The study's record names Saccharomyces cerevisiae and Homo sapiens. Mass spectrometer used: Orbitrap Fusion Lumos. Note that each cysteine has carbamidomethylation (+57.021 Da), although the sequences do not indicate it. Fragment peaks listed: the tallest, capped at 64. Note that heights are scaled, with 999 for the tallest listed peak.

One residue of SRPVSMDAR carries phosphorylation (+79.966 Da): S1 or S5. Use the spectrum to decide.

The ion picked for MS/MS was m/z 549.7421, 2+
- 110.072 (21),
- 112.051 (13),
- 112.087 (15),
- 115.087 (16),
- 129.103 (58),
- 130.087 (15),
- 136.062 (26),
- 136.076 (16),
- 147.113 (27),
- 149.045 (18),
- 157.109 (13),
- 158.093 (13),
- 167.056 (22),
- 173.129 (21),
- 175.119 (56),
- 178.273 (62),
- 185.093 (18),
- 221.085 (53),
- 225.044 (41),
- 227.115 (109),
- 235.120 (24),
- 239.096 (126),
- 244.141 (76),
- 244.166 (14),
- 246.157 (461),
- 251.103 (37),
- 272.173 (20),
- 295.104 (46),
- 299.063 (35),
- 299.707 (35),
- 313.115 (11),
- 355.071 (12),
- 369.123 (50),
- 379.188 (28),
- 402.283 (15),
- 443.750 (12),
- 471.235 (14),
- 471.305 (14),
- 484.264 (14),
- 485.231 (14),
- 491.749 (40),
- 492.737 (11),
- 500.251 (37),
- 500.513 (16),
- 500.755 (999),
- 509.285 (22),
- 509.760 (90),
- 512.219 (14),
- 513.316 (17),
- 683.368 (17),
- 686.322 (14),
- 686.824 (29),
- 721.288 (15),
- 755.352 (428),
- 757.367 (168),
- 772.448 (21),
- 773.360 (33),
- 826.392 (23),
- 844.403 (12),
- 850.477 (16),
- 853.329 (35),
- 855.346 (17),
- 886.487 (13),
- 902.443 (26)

The ions b2 at 244.141 and y7 at 855.346 fit S5 and not S1. The modified residue is S5: SRPVS[Phospho]MDAR.

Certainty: 99%
Annotation: R-NH3 immonium = 112.087, y1-H2O = 157.109, y1-NH3 = 158.093, y1 = 175.119, b2-NH3 = 227.115, b2 = 244.141, y2 = 246.157, y7-H3PO4^2 = 379.188, parent-H3PO4^2 = 500.755, b5-H3PO4 = 509.285, b7-H3PO4 = 755.352, y7-H3PO4 = 757.367, b8-H3PO4 = 826.392, b7 = 853.329, y7 = 855.346